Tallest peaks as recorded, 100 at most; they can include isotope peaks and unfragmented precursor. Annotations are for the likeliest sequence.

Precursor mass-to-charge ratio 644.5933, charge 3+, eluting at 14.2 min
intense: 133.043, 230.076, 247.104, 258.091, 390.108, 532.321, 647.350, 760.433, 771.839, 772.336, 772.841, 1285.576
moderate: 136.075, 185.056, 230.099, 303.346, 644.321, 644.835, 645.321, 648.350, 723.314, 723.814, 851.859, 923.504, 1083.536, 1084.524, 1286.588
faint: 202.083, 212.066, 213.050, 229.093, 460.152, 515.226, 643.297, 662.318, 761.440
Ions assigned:
y5 532.321
y6 647.350
y7 760.433
y8 923.504
y9 1083.536
y11 1285.576
y12++ 723.314
y13++ 771.839
y14++ 851.859
b2 230.076
b3 390.108
b2-H2O 212.066
b2-NH3 213.050
a2 202.083
internal C(+57.02)P 258.091
internal PC(+57.02)SD 460.152
immonium C(cam) 133.043
immonium Y 136.075
y6 isotope 648.350
y12++ isotope 723.814
y7 isotope 761.440
y13++ isotope 772.336
y13++ 2nd isotope 772.841
y11 isotope 1286.588
What it could be:
#1 DNC(+57.02)PC(+57.02)SDC(+57.02)YLDSAKAR, 0.99
Modified residues: carbamidomethylation on C3, carbamidomethylation on C5 and carbamidomethylation on C8
Theoretical neutral mass: 1930.7608 Da
Mass error: -1.4 ppm
Intensity explained: 80%
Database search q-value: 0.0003
Protein match: Gamma-butyrobetaine dioxygenase (BBOX1, O75936)
Position in protein: 36-51
Species: Homo sapiens
Order not shown by the fragments: D1-N2, S6-D7, S12-R16

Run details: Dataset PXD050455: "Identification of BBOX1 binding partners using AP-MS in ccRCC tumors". Source species: Homo sapiens. The sample: material: cell-derived xenograft tumor; extract: HA-agarose immunoprecipitate, tryptic digest. The protein sample was treated with trypsin for digestion. Acquisition details: instrument Q Exactive HF, fragmentation HCD.